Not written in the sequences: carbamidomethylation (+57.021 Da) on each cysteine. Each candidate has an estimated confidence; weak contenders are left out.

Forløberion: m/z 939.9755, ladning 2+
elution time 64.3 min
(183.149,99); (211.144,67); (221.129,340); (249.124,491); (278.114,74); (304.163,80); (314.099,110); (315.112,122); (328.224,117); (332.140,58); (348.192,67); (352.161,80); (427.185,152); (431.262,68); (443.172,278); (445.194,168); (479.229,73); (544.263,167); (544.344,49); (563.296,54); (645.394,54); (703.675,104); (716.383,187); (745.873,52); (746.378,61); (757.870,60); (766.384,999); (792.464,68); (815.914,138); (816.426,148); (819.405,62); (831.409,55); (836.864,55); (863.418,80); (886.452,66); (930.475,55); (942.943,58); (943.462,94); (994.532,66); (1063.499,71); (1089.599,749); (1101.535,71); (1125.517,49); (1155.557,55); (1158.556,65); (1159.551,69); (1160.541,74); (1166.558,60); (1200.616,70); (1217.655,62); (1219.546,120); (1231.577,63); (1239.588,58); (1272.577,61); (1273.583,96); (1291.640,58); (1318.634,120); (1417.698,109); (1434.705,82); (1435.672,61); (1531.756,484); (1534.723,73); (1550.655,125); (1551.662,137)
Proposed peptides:
1. TFVPGCQPGE(me)FTLGNIK [0.85]
2. anything else [0.15]
Modifications: methylation on E10
Molecular formula: C85H131N21O25S
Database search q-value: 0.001
Measured neutral mass: 1877.936 Da
Marked peaks:
| m/z | ion |
|---|---|
| 221.129 | a2 |
| 249.124 | b2 |
| 315.112 | internal PGC |
| 348.192 | b3 |
| 431.262 | y4 |
| 443.172 | internal PGCQ |
| 544.344 | y5 |
| 645.394 | y6 |
| 757.870 | y14-NH3++ |
| 766.384 | y14++ |
| 792.464 | y7 |
| 815.914 | y15++ |
| 1089.599 | y10 |
| 1217.655 | y11 |
| 1434.705 | y13 |
| 1531.756 | y14 |

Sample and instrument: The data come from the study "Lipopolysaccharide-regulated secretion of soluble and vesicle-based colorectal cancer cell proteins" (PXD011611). This sample is of Homo sapiens origin. Protease used: trypsin. For these measurements the instrument was Q Exactive and fragmentation was done by HCD.